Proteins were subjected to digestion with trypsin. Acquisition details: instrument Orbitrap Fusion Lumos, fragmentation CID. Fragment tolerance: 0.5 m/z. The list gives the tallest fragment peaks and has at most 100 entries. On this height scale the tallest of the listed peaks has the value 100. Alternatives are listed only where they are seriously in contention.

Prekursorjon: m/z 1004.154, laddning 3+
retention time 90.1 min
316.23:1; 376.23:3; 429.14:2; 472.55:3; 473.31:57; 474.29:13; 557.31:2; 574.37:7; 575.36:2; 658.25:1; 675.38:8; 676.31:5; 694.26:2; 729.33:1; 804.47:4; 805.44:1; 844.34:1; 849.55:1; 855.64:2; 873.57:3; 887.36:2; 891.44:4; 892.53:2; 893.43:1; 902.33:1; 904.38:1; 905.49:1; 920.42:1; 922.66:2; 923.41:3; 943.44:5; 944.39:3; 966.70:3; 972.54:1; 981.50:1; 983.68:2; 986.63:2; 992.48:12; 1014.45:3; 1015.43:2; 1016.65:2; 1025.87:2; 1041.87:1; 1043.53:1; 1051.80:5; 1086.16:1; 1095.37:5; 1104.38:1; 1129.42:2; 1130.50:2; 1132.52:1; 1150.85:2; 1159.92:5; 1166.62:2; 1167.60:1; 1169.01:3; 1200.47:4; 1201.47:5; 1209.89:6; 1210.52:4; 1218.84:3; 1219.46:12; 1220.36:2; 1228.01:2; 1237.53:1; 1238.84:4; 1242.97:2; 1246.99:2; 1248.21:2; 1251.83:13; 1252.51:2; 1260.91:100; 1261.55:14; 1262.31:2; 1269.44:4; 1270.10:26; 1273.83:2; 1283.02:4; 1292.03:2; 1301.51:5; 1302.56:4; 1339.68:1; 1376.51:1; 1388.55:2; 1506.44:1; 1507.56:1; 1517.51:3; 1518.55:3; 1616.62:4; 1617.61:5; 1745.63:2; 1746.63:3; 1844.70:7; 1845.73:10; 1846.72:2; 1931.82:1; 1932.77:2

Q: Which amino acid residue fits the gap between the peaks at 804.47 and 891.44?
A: The difference is 86.97, which corresponds to serine (S), residue mass 87.03.

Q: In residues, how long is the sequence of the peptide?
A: It has 27 residues.

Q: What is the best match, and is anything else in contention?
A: TDVIQGDDVADATSEVEVSSTSETTPK(tmt) (confidence 0.99)

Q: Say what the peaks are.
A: 376.23 y1; 473.31 y2; 474.29 y2 isotope; 574.37 y3; 575.36 y3 isotope; 675.38 y4; 804.47 y5; 805.44 y5 isotope; 891.44 y6; 892.53 y6 isotope; 943.44 b9; 944.39 b9 isotope; 992.48 y7; 1014.45 b10; 1015.43 b10 isotope; 1200.47 b12; 1219.46 b24++; 1228.01 y22++; 1260.91 b25-H2O++; 1261.55 b25-NH3++; 1269.44 b25++; 1301.51 b13; 1302.56 b13 isotope; 1388.55 b14; 1517.51 b15; 1518.55 b15 isotope; 1616.62 b16; 1844.70 b18; 1931.82 b19